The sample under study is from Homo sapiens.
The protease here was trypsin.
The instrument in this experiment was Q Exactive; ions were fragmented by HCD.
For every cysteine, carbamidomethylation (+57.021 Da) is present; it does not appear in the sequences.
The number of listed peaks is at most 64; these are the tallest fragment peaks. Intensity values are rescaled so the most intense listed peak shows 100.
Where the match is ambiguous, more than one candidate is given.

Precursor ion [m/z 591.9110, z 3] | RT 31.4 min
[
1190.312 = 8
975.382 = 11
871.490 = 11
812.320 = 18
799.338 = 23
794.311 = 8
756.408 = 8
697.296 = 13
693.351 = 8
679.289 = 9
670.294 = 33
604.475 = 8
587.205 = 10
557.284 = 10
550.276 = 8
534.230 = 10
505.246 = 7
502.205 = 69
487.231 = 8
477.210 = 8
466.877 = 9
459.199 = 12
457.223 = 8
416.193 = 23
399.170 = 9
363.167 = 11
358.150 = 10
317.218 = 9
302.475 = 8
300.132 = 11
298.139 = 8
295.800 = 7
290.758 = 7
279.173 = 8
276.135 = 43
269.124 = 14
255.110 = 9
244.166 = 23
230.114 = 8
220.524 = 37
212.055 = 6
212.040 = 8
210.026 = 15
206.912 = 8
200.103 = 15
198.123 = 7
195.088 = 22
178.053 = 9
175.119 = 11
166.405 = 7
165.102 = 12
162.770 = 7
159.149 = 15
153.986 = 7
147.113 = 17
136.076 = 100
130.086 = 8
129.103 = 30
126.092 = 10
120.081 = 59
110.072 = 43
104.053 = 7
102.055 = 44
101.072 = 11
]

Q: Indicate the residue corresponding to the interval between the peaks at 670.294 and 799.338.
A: That is a gap of 129.044, so it matches glutamate (E) (residue mass 129.043).

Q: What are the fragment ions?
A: 477.210 -> y4; 534.230 -> y5; 697.296 -> y6; 812.320 -> y7; 975.382 -> y8; 195.088 -> b2; 502.205 -> b5; 300.132 -> b6++; 670.294 -> b7; 799.338 -> b8; 459.199 -> y4-H2O; 679.289 -> y6-H2O; 794.311 -> y7-H2O; 298.139 -> internal-PAE; 358.150 -> internal-YGH; 102.055 -> E immonium; 110.072 -> H immonium; 136.076 -> Y immonium

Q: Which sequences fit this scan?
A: HGSYGPAEYDYGHTGY
ID confidence: almost certain

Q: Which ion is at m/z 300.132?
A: Peak m/z 300.132 -> b6++: the first 6 residues (HGSYGP), charge 2+.